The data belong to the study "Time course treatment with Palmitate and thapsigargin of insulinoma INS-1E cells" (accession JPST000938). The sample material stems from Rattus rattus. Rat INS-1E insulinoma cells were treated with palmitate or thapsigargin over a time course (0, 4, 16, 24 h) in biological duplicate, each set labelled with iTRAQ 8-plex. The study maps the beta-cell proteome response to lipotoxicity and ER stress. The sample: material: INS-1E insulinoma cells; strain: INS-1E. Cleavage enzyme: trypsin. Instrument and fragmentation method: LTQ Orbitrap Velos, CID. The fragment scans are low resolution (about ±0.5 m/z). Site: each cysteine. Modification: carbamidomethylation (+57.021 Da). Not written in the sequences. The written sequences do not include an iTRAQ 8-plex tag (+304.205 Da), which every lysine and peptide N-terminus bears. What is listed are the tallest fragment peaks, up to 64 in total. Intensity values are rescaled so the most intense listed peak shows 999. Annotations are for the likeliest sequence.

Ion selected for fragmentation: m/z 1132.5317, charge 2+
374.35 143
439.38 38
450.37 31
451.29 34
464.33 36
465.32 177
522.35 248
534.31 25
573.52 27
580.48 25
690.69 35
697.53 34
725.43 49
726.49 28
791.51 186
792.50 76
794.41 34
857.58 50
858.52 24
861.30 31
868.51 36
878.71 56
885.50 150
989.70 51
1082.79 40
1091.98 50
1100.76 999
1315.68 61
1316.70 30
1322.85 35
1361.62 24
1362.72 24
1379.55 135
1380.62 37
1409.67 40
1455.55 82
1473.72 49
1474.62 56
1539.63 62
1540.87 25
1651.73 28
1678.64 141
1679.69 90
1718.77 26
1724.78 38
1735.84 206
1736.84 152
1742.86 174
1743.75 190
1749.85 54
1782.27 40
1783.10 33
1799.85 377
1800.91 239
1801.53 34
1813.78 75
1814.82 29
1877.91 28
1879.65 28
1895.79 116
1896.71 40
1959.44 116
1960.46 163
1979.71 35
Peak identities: y_1 451.29, b_1 465.32, y_2 522.35, a_2 534.31, a_3 697.53, b_3 725.43, b_3+i 726.49, y_5 791.51, y_5+i 792.50, a_4 857.58, y_6 878.71, b_4 885.50, y_7-NH3 989.70, y_10-H2O 1361.62, y_10 1379.55, y_10+i 1380.62, b_9-H2O 1455.55, b_9 1473.72, b_9+i 1474.62, y_11 1539.63, b_12-H2O 1724.78, b_12 1742.86, b_12+i 1743.75, y_13 1799.85, y_13+i 1800.91, b_13 1813.78, b_13+i 1814.82
Likeliest peptide: CPYCPM(+15.99)EQSPGDAK (confident, 99%)
Modified residues: oxidation on M6; Monoisotopic mass: 2263.0533 Da; Error: -2.0 ppm; Intensity explained: 47%; Backbone bonds with an ion: 7 of 13; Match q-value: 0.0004; Observed mass: 2263.049 Da